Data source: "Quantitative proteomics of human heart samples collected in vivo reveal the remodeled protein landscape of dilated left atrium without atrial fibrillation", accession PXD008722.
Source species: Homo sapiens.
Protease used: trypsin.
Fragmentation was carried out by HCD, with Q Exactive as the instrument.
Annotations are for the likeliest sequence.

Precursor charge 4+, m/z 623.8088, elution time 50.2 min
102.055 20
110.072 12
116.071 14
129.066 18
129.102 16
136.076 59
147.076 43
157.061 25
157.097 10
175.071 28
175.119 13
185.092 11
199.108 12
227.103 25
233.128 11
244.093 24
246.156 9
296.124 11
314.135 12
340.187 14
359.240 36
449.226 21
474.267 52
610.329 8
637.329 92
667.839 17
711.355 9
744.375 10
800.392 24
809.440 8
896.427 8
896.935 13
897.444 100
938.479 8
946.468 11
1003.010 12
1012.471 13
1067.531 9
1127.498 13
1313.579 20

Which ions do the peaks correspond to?
y1 +R at 175.119 | y2 +A at 246.156 | y3 +I at 359.240 | y4 +D at 474.267 | y5 +Y at 637.329 | y6 +Y at 800.392 | y7 +P at 897.444 | y7++ at 449.226 | y8 +D at 1012.471 | y9 +D at 1127.498 | y10 +W at 1313.579 | y14++ at 896.935 | y15++ +V at 946.468 | y16++ +L at 1003.010 | y17++ +E at 1067.531 | y18+++ +P at 744.375 | b2 +SS at 175.071 | b2-H2O at 157.061 | b3-H2O at 244.093 | a2 at 147.076 | internal-SP-CO at 157.097 | internal-SP at 185.092 | internal-PE-CO at 199.108 | internal-PE at 227.103 | internal-SPE-H2O at 296.124 | internal-SPE at 314.135 | internal-PEL at 340.187 | imm. E at 102.055 | imm. H at 110.072 | imm. Y at 136.076

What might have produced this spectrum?
SSSPELVTHLKWDDPYYDIAR
Confidence in the match: firm
Lower-ranked matches: nothing close